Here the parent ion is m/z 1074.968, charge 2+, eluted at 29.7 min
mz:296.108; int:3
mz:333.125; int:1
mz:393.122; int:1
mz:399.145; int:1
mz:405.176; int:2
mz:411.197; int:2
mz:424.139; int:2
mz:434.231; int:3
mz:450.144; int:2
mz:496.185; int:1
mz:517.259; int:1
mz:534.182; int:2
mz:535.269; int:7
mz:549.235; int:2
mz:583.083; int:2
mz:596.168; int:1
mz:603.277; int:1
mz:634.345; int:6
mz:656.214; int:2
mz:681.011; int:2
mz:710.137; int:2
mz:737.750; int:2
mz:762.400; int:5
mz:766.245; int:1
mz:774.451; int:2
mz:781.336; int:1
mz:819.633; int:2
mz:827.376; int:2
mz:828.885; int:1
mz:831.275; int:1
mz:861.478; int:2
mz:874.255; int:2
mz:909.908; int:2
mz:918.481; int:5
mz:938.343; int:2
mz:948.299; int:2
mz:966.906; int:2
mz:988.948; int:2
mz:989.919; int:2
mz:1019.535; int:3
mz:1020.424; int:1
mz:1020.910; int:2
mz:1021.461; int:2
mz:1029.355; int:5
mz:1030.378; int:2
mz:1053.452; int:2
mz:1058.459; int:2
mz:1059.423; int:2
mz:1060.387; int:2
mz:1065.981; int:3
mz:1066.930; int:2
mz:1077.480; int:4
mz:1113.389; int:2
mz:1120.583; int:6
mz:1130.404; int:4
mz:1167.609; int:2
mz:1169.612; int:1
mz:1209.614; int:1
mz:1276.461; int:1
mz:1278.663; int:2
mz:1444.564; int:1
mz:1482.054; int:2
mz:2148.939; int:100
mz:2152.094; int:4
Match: TAC[+57.0215]YC[+57.0215]GC[+57.0215]GVTTGVGAVTN[+0.9840]TAK (95%)
Bonds covered: 13 of 20 | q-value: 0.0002 | Protein: S-(hydroxymethyl)glutathione dehydrogenase (CCNA_02601, A0A0H3CCJ0) | Residues: 163-183 | Species: Caulobacter vibrioides | Precursor neutral mass: 2147.921 Da
Explained peaks:
b3: 333.125
y4: 434.231
b4: 496.185
y5-18: 517.259
y5: 535.269
y6: 634.345
b5: 656.214
y8: 762.400
y17(2+): 827.376
y9: 861.478
y10: 918.481
y19(2+): 988.948
y11: 1019.535
b9: 1029.355
precursor-18(2+): 1065.981
y12: 1120.583
b10: 1130.404
b14: 1444.564
precursor: 2148.939

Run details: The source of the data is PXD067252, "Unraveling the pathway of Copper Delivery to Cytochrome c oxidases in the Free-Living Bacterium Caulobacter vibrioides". The sample analysed here came from Caulobacter vibrioides NA1000. Sample conditions: strain: NA1000; material: whole cells. The proteins underwent trypsin digestion. Spectra were acquired on timsTOF Pro.